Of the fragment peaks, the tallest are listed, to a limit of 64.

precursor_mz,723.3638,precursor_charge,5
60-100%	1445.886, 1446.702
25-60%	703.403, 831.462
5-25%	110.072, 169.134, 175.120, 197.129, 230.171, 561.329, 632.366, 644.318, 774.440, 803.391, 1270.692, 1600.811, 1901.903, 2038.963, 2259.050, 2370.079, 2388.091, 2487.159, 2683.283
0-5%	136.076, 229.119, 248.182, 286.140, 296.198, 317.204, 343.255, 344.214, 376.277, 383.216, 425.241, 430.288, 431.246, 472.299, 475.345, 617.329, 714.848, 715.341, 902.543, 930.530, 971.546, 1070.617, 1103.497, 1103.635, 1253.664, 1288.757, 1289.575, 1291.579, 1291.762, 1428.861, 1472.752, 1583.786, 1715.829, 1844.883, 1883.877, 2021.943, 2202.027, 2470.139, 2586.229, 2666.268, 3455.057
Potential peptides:
* [+229.1629]-SIMAAAGVPVVEGYHGEDQSDQC[+57.0215]LK[+229.1629]EHAR	near certain, 99%
PTMs: a TMT 6/10/11-plex tag on the N-terminus, carbamidomethylation on C23 and a TMT 6/10/11-plex tag on K25; Precursor mass error: -1.1 ppm; Share of listed intensity explained: 74%; Cleavages seen: 22 of 28; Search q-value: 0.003; Protein match: Methylcrotonoyl-CoA carboxylase subunit alpha, mitochondrial (MCCC1, Q96RQ3); Position in protein: 168-196; Precursor neutral mass: 3611.783 Da; Order taken from the database: S20-D21, Q22-E26, H27-A28
Identified fragments: 1446.70 (y24-H2O^2) | 831.46 (b7) | 703.40 (b5) | 2038.96 (y15) | 1901.90 (y14) | 2487.16 (y19) | 632.37 (b4) | 169.13 (int. VP-CO) | 2683.28 (y21) | 197.13 (int. VP) | 774.44 (b6) | 2259.05 (y17) | 1270.69 (y8) | 2388.09 (y18) | 230.17 (cleaved tag) | 175.12 (y1) | 2370.08 (y18-H2O) | 561.33 (b3) | 1600.81 (y11) | 110.07 (H immonium) | 430.29 (b2) | 2586.23 (y20) | 296.20 (int. VPV) | 2470.14 (y19-NH3) | 1715.83 (y12) | 930.53 (b8) | 383.22 (y3) | 136.08 (Y immonium) | 1472.75 (y10) | 2202.03 (y16) | 2666.27 (y21-NH3) | 1844.88 (y13) | 1883.88 (y14-H2O) | 2021.94 (y15-NH3) | 1583.79 (y11-NH3) | 1253.66 (y8-NH3) | 425.24 (int. PVVE) | 229.12 (int. VE) | 317.20 (b1) | 286.14 (int. VEG) | 902.54 (a8)

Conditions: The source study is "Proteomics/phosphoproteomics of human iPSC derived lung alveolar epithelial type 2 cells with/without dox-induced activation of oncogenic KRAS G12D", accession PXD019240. Source species: Homo sapiens. Sample details: strain: iPSC line with NKX2-1 GFP and SFTPC tdTomato reporters; material: iPSC-derived alveolar epithelial type 2 cells; genotype: doxycycline-inducible KRAS G12D in AAVS1; extract: whole proteome; tmt mix: doxycycline vs vehicle. The peptides come from proteins digested with trypsin. Mass spectrometer used: Q Exactive HF-X. Fragment m/z values are singly charged equivalents where a charge could be assigned, and as recorded otherwise.